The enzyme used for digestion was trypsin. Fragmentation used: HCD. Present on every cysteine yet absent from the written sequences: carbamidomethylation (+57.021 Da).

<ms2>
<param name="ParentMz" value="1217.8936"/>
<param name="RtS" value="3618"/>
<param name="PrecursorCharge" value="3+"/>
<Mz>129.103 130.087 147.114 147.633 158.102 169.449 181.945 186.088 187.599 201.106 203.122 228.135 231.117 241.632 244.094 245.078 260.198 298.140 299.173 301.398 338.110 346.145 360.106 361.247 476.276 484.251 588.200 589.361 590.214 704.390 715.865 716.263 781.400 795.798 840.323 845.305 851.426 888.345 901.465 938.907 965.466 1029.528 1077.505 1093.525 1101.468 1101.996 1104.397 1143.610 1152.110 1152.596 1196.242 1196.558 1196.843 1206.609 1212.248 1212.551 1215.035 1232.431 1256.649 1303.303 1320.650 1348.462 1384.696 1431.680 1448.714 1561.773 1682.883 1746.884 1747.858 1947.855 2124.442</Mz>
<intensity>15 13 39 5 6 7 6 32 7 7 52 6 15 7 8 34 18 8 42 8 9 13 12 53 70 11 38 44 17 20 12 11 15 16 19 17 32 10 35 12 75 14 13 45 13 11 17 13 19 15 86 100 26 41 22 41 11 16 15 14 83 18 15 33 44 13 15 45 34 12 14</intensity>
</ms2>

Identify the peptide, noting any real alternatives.
MVDEDQEEEEDKDSILGQIQNLQNM(ox)DLDTIK
Confidence: very high
Not ruled out: none

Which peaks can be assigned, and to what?
129.103 y1-H2O, 130.087 y1-NH3, 147.114 y1, 186.088 int(GQ), 203.122 a2, 228.135 int(NL), 231.117 b2, 244.094 int(DQ), 245.078 int(DE), 260.198 y2, 299.173 int(LGQ), 346.145 b3, 360.106 int(DED), 361.247 y3, 476.276 y4, 484.251 int(QIQN), 589.361 y5, 590.214 b5, 704.390 y6, 715.865 y12-H2O^2, 781.400 y13^2, 840.323 b14^2, 851.426 y7, 888.345 b15-NH3^2, 901.465 y8-CH4SO, 965.466 y8, 1029.528 y9-CH4SO, 1093.525 y9, 1143.610 y20-NH3^2, 1152.110 y20^2, 1196.558 precursor-CH4SO^3, 1206.609 y10, 1215.035 b21-NH3^2, 1256.649 y11-CH4SO, 1320.650 y11, 1431.680 y12-NH3, 1448.714 y12, 1561.773 y13, 1682.883 y15-CH4SO, 1746.884 y15

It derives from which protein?
Complexin-4 (CPLX4, Q7Z7G2), residues 109 to 139.